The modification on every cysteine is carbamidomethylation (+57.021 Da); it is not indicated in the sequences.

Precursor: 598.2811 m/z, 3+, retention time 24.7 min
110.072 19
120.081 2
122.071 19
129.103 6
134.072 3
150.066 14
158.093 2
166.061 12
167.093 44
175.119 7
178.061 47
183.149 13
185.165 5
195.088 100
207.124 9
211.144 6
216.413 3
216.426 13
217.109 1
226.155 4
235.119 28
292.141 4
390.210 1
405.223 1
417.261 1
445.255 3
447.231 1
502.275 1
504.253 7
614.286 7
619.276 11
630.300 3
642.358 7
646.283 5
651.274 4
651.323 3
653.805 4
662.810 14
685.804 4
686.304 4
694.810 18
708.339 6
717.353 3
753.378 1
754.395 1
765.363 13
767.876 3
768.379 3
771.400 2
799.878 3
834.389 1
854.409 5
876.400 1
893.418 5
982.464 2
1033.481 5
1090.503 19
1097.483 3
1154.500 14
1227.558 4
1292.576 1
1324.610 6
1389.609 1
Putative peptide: GHPIPHGGM[Oxidation]QGGFGGQSR (0.99)
Chemical formula: C75H113N27O23S
Precursor error: -0.5 ppm
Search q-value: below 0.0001
From protein: Scaffold attachment factor B1 (SAFB, Q15424)
Position in protein: 885-902
Measured neutral mass: 1791.821 Da
Assigned peaks: 110.072 = immonium H, 120.081 = immonium F, 158.093 = y1-NH3, 167.093 = a2, 175.119 = y1, 183.149 = internal PI-CO, 195.088 = b2, 207.124 = internal HP-CO, 211.144 = internal PI, 235.119 = internal HP, 292.141 = b3, 390.210 = y3, 405.223 = b4, 445.255 = internal HPIP, 447.231 = y4, 502.275 = b5, 504.253 = y5, 614.286 = y13-CH4SO^2, 646.283 = y13^2, 651.323 = y6, 662.810 = y14-CH4SO^2, 685.804 = y14-H2O^2, 686.304 = y14-H2O^2 M+1, 694.810 = y14^2, 708.339 = y7, 753.378 = b8, 765.363 = y8, 767.876 = y16-CH4SO^2, 768.379 = y16-CH4SO^2 M+1, 799.878 = y16^2, 876.400 = y9-NH3, 893.418 = y9, 1033.481 = y11-CH4SO, 1090.503 = y12-CH4SO, 1097.483 = y11, 1154.500 = y12, 1227.558 = y13-CH4SO, 1324.610 = y14-CH4SO

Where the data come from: Conditions of this sample: material: SDS-PAGE gel band of immunoprecipitate; treatment: immunoprecipitation with monoclonal antibody; extract: antibody pull-down, in-gel digest. Enzymatic digestion was performed using trypsin. Fragmentation method: HCD.